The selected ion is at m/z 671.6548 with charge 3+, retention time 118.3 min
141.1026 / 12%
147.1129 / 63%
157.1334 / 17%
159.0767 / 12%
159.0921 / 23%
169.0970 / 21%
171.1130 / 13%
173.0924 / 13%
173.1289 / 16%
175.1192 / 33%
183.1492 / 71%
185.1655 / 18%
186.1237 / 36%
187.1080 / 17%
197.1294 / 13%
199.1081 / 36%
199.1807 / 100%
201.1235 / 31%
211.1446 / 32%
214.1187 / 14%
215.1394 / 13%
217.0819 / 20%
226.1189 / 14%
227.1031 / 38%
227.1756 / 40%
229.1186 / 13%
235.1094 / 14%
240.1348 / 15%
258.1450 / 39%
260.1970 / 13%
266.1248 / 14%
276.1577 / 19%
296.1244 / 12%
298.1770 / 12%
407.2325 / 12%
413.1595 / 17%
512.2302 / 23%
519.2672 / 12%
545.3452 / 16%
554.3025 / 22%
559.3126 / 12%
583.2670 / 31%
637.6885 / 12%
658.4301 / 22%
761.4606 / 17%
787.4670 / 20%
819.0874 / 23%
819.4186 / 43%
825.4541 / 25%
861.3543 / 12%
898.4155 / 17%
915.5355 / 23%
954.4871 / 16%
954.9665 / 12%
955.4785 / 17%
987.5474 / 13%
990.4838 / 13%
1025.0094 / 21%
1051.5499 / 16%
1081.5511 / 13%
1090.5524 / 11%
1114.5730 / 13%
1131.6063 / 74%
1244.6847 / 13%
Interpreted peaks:
147.1129,y1+
260.1970,y2+
266.1248,b3+
407.2325,y3+
413.1595,b4+
512.2302,b5+
519.2672,b6-CH4SO+
554.3025,y4+
583.2670,b6+
761.4606,y7-CH4SO+
825.4541,y7+
861.3543,b8+
987.5474,y9-CH4SO+
1051.5499,y9+
ID: AGHM[Oxidation]VAYDTPESAIFM[Oxidation]LK
P(correct): 99%
Next best: nothing close
Formula: C89H137N21O28S2 | Monoisotopic mass: 2011.9383 Da | Precursor mass error: +2.1 ppm | Share of listed intensity explained: 20% | Backbone bonds with an ion: 11 of 17 | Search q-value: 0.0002 | Protein: Retinoid-inducible serine carboxypeptidase (CELE_Y32F6A.5, G5EDP0) | Position in protein: 420-437 | Neutral mass: 2011.943 Da | Residues whose order the peaks leave open: A1-H3, Y7-D8, P10-E11, S12-I14

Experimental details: The study's record names Caenorhabditis elegans and Homo sapiens. Proteins were subjected to digestion with trypsin. Acquired on Q Exactive HF with HCD.